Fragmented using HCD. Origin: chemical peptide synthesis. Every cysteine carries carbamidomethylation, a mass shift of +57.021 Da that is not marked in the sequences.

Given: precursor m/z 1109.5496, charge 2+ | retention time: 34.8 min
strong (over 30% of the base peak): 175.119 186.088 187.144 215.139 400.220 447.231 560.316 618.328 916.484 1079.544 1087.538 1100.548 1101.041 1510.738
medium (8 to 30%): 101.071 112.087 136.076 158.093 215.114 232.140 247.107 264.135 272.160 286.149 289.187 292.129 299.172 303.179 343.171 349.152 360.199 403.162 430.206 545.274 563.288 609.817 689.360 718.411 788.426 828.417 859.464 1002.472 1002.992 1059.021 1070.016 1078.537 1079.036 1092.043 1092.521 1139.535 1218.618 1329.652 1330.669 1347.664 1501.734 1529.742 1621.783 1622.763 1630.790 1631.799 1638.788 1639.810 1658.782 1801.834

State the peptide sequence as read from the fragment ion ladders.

The precursor, m/z 1109.5496 with charge state 2+, has neutral mass 2217.085 Da.

Beginning at water plus a proton (19.018), read the y ions from the C-terminus:
y1 175.119: +156.101 = R
y2 232.140: +57.021 = G
y3 303.179: +71.039 = A
y4 360.199: +57.020 = G
y5 447.231: +87.032 = S
y6 560.316: +113.085 = L/I
y7 689.360: +129.044 = E
y8 788.426: +99.066 = V
y9 859.464: +71.038 = A
y10 916.484: +57.020 = G
y11 1079.544: +163.060 = Y
Remainder from the last y ion to MH+: 1138.55 = a gap of unknown composition

b series (read from the N-terminus; start 1.007, a proton):
b2 215.139: +214.132 = tentatively L/I + T, order unknown
b3 272.160: +57.021 = G
b4 400.220: +128.060 = Q
b5 563.288: +163.068 = Y
b(n) 1139.535: +576.247 = a gap of unknown composition
b(n) 1529.742: +390.207 = a gap of unknown composition
b(n) 1658.782: +129.040 = E

The steps fix {214.132}GQY{576.247}YGAVELSGAGR, where a mass stands for residues that they leave open. Any L could be I.

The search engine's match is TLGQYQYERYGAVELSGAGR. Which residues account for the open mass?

TL weighs 214.132, for the gap of 214.132.
QYER weighs 576.266, for the gap of 576.247.
The whole peptide comes to 2217.081 Da, against 2217.085 measured.

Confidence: 99%
Marked peaks: 187.144 a(2); 560.316 y(6); 1079.544 y(11); 1101.041 precursor-NH3++; 215.139 b(2); 618.328 y(12)++; 175.119 y(1); 916.484 y(10); 1100.548 precursor-H2O++; 447.231 y(5); 1510.738 y(14)-NH3; 400.220 b(4); 186.088 internal GQ; 292.129 internal QY; 689.360 y(7); 215.114 y(2)-NH3; 360.199 y(4); 1658.782 b(14); 158.093 y(1)-NH3; 1218.618 y(12)-NH3; 136.076 Y immonium; 1347.664 y(13)-NH3; 788.426 y(8); 349.152 internal GQY; 430.206 y(5)-NH3; 343.171 y(4)-NH3; 232.140 y(2); 859.464 y(9); 299.172 internal LGQ; 272.160 b(3); 286.149 y(3)-NH3; 1638.788 y(15)-NH3; 1139.535 b(9); 1631.799 a(14) iso1; 1801.834 y(16)-NH3; 303.179 y(3); 563.288 b(5); 828.417 y(15)++; 1002.472 y(18)++; 101.071 Q immonium; 112.087 R-NH3 immonium; 1630.790 a(14); 1529.742 b(13); 545.274 b(5)-H2O; 1059.021 y(19)++; 609.817 y(12)-NH3++; 264.135 internal QY-CO